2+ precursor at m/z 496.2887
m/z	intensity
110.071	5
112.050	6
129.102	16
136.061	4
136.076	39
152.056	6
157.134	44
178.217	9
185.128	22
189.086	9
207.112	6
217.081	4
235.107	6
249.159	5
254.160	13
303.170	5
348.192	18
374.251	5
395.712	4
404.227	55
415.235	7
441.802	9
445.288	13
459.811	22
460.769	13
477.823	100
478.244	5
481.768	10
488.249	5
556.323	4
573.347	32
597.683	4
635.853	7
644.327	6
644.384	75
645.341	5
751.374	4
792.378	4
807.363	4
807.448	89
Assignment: ALYAQARAK (high, 99%)
PTMs: none; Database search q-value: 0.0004
Marked peaks: y1-H2O+ (129.102); imm. Y (136.076); a2+ (157.134); b2+ (185.128); internal YA-CO (207.112); internal YA (235.107); b3+ (348.192); y3+ (374.251); y7-NH3++ (395.712); y7++ (404.227); y4+ (445.288); y8++ (460.769); y5-NH3+ (556.323); y5+ (573.347); y6+ (644.384); y7+ (807.448)

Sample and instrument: Sampled organism(s): Homo sapiens. Recorded for this sample: extract: HLA-I bound peptides (immunoprecipitation). Protease: none. Run on Orbitrap Fusion Lumos, fragmented with HCD.